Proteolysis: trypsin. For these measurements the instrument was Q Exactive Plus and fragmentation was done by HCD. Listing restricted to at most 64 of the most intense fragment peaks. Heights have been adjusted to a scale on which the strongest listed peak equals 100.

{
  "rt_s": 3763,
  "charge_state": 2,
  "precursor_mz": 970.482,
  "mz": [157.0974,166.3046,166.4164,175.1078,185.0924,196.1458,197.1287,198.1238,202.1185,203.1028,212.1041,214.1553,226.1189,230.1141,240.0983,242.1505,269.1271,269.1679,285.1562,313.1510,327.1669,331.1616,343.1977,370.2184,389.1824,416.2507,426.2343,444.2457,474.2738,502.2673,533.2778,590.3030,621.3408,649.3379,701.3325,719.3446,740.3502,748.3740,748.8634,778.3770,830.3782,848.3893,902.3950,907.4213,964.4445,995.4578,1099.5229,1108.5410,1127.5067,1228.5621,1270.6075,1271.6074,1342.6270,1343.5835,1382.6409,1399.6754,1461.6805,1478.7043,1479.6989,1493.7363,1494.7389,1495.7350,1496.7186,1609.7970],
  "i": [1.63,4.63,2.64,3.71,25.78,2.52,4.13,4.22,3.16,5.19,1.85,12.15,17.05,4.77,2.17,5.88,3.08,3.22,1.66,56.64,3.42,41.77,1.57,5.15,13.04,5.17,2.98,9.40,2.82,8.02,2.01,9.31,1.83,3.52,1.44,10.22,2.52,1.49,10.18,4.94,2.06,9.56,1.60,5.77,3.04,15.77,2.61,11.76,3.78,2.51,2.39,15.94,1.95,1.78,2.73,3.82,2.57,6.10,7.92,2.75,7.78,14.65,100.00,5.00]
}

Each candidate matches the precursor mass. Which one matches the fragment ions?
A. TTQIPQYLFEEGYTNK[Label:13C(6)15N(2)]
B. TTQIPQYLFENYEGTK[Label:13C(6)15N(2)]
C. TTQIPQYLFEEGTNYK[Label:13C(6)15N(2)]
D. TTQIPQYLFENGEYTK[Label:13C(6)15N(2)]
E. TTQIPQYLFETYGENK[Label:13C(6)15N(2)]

A, sequence TTQIPQYLFEEGYTNK[Label:13C(6)15N(2)]. Matching b and y ions: 16 for A, 12 for B, 14 for C, 12 for D and 13 for E.

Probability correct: 99%
Peak labels:
- 269.1679: y2
- 370.2184: y3
- 533.2778: y4
- 590.3030: y5
- 719.3446: y6
- 848.3893: y7
- 995.4578: y8
- 1108.5410: y9
- 1271.6074: y10
- 1399.6754: y11
- 1496.7186: y12
- 748.8634: y12^2
- 1609.7970: y13
- 203.1028: b2
- 331.1616: b3
- 444.2457: b4
- 701.3325: y6-H2O
- 830.3782: y7-H2O
- 1382.6409: y11-NH3
- 1478.7043: y12-H2O
- 1479.6989: y12-NH3
- 740.3502: y12-NH3^2
- 185.0924: b2-H2O
- 313.1510: b3-H2O
- 426.2343: b4-H2O
- 175.1078: a2
- 416.2507: a4
- 198.1238: int. PQ-CO
- 202.1185: int. TQ-CO
- 212.1041: int. TQ-H2O
- 214.1553: int. QI-CO
- 226.1189: int. PQ
- 230.1141: int. TQ
- 242.1505: int. QI
- 343.1977: int. TQI
- 389.1824: int. PQY
- 502.2673: int. IPQY
- 649.3379: int. PQYLF
- 778.3770: int. PQYLFE